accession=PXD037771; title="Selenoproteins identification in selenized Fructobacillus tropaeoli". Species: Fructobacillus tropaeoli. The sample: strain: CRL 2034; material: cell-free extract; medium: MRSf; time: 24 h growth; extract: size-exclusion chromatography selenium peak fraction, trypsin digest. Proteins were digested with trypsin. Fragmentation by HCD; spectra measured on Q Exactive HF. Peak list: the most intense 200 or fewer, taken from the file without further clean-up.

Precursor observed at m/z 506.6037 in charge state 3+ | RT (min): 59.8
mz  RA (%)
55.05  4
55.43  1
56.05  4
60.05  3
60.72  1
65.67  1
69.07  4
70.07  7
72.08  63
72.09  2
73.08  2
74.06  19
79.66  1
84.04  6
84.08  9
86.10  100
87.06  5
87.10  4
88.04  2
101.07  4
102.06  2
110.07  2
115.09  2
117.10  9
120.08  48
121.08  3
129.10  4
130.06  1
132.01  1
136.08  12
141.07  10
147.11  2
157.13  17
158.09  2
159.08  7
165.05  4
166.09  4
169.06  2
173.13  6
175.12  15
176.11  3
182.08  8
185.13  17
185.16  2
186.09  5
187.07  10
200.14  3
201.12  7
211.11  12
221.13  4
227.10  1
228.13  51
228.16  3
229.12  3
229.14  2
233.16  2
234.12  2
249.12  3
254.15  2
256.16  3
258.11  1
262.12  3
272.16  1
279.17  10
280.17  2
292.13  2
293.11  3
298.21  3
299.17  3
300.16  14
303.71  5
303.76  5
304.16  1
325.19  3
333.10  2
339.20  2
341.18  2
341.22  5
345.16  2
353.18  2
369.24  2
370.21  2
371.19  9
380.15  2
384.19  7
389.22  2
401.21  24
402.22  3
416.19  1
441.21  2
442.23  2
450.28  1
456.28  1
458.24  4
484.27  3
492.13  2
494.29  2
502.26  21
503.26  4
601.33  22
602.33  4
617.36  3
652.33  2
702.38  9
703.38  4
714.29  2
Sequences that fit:
1) ADIALANFTVTPER (confidence 99%)
Chemical formula: C67H108N18O22
Calculated mass: 1516.7886 Da
Backbone bonds with an ion: 9 of 13
Identified fragments:
- 70.07: imm P
- 72.08: imm V
- 73.08: imm V M+1
- 74.06: imm T
- 84.04: imm E-18
- 86.10: imm L/I
- 87.06: imm N
- 87.10: imm L/I M+1
- 88.04: imm D
- 102.06: imm E
- 120.08: imm F
- 121.08: imm F M+1
- 157.13: int(IA-28)
- 158.09: y1-17
- 159.08: a2
- 169.06: b2-18
- 173.13: int(TV-28)
- 175.12: y1
- 185.13: int(IA)
- 186.09: int(AN)
- 187.07: b2
- 201.12: int(TV)
- 221.13: int(FT-28)
- 227.10: int(PE)
- 229.12: int(DI)
- 234.12: int(NF-28)
- 249.12: int(FT)
- 256.16: int(ALA)
- 262.12: int(NF)
- 272.16: a3
- 298.21: int(IAL)
- 299.17: int(LAN)
- 300.16: b3
- 304.16: y2
- 353.18: b4-18
- 370.21: int(ALAN)
- 371.19: b4
- 384.19: y3-17
- 401.21: y3
- 402.22: y3 M+1
- 502.26: y4
- 503.26: y4 M+1
- 601.33: y5
- 602.33: y5 M+1
- 652.33: b7-17
- 702.38: y6
- 703.38: y6 M+1